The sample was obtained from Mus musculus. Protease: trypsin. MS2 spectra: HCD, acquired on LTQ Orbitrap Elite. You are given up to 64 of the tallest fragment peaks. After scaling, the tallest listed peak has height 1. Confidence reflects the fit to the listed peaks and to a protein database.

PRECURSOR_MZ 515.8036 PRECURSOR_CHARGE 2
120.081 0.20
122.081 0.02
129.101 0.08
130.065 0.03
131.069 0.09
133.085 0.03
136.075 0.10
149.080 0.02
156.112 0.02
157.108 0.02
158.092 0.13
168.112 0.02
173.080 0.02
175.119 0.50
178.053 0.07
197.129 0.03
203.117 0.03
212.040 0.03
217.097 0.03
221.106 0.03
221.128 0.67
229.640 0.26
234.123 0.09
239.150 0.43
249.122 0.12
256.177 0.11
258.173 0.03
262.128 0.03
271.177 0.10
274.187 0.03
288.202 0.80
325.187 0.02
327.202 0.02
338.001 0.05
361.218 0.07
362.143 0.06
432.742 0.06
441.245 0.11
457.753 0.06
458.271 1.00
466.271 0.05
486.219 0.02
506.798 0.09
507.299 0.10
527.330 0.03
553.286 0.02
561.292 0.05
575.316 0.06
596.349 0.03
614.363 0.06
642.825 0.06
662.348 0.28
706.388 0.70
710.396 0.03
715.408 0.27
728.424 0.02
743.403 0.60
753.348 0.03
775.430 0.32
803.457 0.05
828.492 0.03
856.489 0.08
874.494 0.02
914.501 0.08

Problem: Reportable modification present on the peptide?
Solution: No, nothing to report.

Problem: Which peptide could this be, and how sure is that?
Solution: VRISASELR - 0.99

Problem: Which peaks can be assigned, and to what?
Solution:
- y1-H2O, 157.108
- y1-NH3, 158.092
- y1, 175.119
- b2-NH3, 239.150
- b2, 256.177
- y2-NH3, 271.177
- y2, 288.202
- y8-NH3++, 457.753
- y8++, 466.271
- prec-H2O++, 506.798
- prec-H2O++ 13C, 507.299
- b5, 527.330
- y5, 575.316
- b6-H2O, 596.349
- b6, 614.363
- y6, 662.348
- a7, 715.408
- b7, 743.403
- y7, 775.430
- a8, 828.492
- b8, 856.489
- y8-NH3, 914.501

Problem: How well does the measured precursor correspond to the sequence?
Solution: The m/z calculates to 515.8038, so the error is -0.4 ppm.

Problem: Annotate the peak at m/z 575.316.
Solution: At m/z 575.316 the ion is y5, which denotes the last 5 residues (ASELR), charge 1+.